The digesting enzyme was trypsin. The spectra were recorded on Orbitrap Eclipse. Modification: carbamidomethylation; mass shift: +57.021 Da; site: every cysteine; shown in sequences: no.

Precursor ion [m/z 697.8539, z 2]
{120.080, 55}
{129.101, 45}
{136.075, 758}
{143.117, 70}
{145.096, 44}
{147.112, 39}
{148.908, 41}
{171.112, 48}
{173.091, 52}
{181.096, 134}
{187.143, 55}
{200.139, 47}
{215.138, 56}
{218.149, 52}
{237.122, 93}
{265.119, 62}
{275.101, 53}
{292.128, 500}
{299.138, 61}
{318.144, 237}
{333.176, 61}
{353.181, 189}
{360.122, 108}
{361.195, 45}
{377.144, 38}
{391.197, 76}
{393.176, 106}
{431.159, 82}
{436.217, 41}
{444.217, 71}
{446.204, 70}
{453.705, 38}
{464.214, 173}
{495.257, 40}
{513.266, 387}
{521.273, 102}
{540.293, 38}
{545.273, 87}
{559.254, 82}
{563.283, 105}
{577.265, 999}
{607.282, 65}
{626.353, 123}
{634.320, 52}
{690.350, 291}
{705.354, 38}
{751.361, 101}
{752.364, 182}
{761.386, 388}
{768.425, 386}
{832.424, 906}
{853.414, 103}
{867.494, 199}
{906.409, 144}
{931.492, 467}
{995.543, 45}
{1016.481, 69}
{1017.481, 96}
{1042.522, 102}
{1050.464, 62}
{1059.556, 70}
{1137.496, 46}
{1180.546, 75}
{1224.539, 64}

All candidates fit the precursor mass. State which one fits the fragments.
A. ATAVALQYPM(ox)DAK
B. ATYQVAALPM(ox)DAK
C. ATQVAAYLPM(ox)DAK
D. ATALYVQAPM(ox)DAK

B, ATYQVAALPM(ox)DAK. b and y ion matches: 5 for A, 14 for B, 8 for C and 5 for D.

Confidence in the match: 0.99
Ion assignments: 577.265 (y5); 832.424 (y8); 136.075 (imm Y); 292.128 (int YQ); 931.492 (y9); 761.386 (y7); 513.266 (y5-CH4SO); 768.425 (y8-CH4SO); 690.350 (y6); 318.144 (b3-H2O); 867.494 (y9-CH4SO); 464.214 (b4); 626.353 (y6-CH4SO); 360.122 (int PM(ox)D); 393.176 (int TYQ); 563.283 (b5); 521.273 (y10-H2O++); 1042.522 (y10-NH3); 237.122 (int TY-CO); 545.273 (b5-H2O); 559.254 (y5-H2O); 431.159 (int PM(ox)DA); 391.197 (int YQV); 143.117 (int VA-CO); 1059.556 (y10); 446.204 (b4-H2O); 265.119 (int TY); 333.176 (y3); 218.149 (y2); 173.091 (b2); 634.320 (b6); 171.112 (int VA); 200.139 (y2-H2O); 129.101 (y1-H2O); 145.096 (a2); 436.217 (a4); 147.112 (y1); 705.354 (b7)